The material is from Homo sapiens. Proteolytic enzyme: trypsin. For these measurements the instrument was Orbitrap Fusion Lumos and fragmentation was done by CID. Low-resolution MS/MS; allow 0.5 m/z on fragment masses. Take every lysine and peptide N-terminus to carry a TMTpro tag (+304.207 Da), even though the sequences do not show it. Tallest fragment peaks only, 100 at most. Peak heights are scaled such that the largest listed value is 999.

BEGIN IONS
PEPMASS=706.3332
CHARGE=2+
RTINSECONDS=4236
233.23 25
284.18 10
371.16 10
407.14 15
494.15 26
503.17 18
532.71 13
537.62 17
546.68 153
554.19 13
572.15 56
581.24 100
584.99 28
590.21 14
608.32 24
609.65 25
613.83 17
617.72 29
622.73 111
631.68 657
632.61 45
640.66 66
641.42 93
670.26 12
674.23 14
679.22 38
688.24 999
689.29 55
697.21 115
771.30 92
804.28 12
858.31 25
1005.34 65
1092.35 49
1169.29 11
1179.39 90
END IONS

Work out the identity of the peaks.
{"y2": 233.23, "y4": 407.14, "b3": 608.32, "b4": 771.30, "b5": 858.31, "b6": 1005.34, "b7": 1092.35, "b8": 1179.39, "b3-H2O": 590.21, "precursor-H2O²⁺": 697.21}

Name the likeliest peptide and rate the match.
DSTYSM[Oxidation]SSTL (confidence 0.99)

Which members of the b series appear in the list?
b3, b4, b5, b6, b7 and b8.

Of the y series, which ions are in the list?
y2 and y4.

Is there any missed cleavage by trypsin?
None present.

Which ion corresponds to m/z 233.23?
m/z 233.23 corresponds to y2, i.e. the last 2 residues (TL), charge 1+.